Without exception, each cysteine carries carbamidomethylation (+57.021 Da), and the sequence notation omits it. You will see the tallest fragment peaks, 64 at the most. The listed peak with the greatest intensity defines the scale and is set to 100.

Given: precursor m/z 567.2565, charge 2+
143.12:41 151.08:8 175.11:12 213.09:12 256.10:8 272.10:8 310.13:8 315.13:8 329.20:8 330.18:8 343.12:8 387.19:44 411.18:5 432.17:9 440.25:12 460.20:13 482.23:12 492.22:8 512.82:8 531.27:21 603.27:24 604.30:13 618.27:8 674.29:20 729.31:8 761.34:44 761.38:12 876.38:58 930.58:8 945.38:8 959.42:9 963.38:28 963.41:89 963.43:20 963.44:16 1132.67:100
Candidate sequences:
#1 AVSDSASEPDR (near certain)
Modified residues: none; Molecular formula: C44H72N14O21; Calculated mass: 1132.4996 Da; Precursor error: -1.1 ppm; Intensity explained: 48%; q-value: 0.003; Observed mass: 1132.498 Da; Peptide ends: one end was not made by the enzyme; Residues whose order the peaks leave open: A1-V2, P9-R11
Identified fragments:
- 143.12: a2+
- 213.09: int(PD)
- 387.19: y3+
- 460.20: b5+
- 603.27: y5+
- 618.27: b7+
- 729.31: b8-H2O+
- 761.34: y7+
- 876.38: y8+
- 945.38: y9-H2O+
- 963.41: y9+

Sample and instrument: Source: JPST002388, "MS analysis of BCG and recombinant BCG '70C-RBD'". The sample: organism: Mycobacterium bovis BCG; medium: Sauton medium; extract: SDS-PAGE gel band, in-gel trypsin digest. Enzymatic digestion was performed using trypsin. Recorded on TripleTOF 5600.